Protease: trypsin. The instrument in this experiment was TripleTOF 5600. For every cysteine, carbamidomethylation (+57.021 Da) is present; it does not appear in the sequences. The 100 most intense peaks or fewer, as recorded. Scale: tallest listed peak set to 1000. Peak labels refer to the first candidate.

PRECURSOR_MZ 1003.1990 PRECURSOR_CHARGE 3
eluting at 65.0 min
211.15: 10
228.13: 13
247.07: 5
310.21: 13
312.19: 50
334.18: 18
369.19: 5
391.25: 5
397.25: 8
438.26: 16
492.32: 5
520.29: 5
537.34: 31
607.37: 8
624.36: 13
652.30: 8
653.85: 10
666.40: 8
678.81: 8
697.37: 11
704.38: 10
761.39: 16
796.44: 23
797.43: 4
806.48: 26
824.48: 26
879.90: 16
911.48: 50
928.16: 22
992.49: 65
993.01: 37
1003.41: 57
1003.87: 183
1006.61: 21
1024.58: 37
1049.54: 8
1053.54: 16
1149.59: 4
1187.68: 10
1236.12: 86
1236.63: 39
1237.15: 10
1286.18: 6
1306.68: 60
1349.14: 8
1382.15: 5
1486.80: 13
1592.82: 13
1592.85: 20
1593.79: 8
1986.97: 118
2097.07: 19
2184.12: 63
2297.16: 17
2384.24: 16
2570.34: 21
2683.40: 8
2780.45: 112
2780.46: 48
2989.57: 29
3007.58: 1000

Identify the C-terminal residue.
It is arginine (R).

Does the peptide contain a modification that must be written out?
None.

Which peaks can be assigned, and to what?
697.37 = y6 | 796.44 = y7 | 911.48 = y8 | 1053.54 = y10 | 1306.68 = y13 | 653.85 = y13++ | 704.38 = y14++ | 761.39 = y15++ | 1592.82 = y16 | 992.49 = y19++ | 2097.07 = y20 | 2184.12 = y21 | 2297.16 = y22 | 2384.24 = y23 | 1236.12 = y24++ | 2570.34 = y25 | 2683.40 = y26 | 2780.46 = y27 | 228.13 = b2 | 438.26 = b4 | 537.34 = b5 | 624.36 = b6 | 824.48 = b8 | 1187.68 = b11 | 1486.80 = b14 | 806.48 = b8-H2O | 1006.61 = b10-H2O | 3007.58 = prec | 397.25 = internal PLVS | 1236.63 = y24++ isotope

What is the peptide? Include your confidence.
LNPLVSSLSLYDIANTPGVAADVGHINTR - near certain, 99%

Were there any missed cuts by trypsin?
Missed cleavages: none.